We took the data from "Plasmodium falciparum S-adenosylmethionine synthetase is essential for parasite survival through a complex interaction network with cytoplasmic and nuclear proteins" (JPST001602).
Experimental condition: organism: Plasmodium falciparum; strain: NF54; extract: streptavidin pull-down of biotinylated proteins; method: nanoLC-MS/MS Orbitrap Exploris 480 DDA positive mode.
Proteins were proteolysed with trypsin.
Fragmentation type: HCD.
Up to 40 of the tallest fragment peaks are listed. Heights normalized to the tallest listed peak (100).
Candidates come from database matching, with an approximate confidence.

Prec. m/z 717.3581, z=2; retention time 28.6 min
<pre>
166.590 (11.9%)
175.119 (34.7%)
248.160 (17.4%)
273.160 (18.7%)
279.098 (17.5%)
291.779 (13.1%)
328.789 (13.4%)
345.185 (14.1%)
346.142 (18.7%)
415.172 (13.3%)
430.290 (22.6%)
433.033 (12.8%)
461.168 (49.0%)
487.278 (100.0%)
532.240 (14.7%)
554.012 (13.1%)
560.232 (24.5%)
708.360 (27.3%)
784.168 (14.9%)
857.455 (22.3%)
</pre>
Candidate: [Gln->pyro-Glu]-QAYDVLTDDVRR
P(correct): 90%
Mods: cyclisation to pyroglutamate on the N-terminus | Chemical formula: C61H96N18O22 | Mass error: +4.9 ppm | Cleavages seen: 5 of 11 | Neutral mass: 1432.702 Da | Order not fixed by the main ion series: Q1-Y3, L6-D9, V10-R11
Fragment matches: 487.278 is y8²⁺ | 461.168 is b4 | 175.119 is y1 | 708.360 is parent-H2O²⁺ | 560.232 is b5 | 430.290 is y3 | 857.455 is y7-NH3 | 346.142 is b3 | 279.098 is internal YD | 532.240 is a5